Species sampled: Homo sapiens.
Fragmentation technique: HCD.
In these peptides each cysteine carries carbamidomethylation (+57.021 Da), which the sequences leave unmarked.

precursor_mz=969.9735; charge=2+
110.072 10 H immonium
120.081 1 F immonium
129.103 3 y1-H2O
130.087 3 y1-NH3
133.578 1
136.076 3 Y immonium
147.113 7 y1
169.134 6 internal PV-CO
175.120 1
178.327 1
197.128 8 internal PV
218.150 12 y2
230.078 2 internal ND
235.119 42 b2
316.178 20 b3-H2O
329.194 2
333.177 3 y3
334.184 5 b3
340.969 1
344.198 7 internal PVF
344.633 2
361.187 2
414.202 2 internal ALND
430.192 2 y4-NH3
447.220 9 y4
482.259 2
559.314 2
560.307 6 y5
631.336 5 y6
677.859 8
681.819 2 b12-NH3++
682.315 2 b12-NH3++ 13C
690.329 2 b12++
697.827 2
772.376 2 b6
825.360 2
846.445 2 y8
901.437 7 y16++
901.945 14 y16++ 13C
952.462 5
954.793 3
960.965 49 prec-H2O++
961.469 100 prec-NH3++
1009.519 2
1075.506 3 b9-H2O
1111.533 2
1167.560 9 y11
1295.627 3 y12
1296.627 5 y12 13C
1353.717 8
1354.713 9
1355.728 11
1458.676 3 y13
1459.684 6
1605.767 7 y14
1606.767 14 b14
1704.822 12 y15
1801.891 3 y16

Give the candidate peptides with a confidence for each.
HPVFYQGTYSQALNDAK
How sure: 99%

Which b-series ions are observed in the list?
b2, b3, b6, b12 and b14.